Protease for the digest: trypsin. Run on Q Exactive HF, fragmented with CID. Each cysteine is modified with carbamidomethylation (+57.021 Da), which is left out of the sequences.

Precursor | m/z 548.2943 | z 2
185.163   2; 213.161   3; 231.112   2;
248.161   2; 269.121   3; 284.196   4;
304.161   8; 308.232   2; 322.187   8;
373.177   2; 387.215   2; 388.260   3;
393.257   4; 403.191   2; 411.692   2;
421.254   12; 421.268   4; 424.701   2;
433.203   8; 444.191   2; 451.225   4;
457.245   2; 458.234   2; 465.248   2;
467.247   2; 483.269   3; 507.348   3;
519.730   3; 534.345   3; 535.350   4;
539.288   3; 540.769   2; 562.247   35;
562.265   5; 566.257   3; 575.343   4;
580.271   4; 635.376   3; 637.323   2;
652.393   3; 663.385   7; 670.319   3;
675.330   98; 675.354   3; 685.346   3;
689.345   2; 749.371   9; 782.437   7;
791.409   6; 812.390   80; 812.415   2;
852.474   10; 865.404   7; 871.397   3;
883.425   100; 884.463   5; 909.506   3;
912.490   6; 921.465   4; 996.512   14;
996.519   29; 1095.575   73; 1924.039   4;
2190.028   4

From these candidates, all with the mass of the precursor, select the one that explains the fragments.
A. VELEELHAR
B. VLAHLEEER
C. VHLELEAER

B, which is VLAHLEEER. Matched b and y ions stand at 2 for A, 13 for B and 3 for C.

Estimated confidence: 99%
Marked peaks: 185.16 [a2]; 213.16 [b2]; 284.20 [b3]; 304.16 [y2]; 322.19 [internal LAH]; 421.25 [b4]; 433.20 [y3]; 534.35 [b5]; 539.29 [prec-H2O^2]; 562.25 [y4]; 663.39 [b6]; 675.33 [y5]; 812.39 [y6]; 865.40 [y7-H2O]; 883.43 [y7]; 921.47 [b8]; 996.51 [y8]; 1095.58 [prec]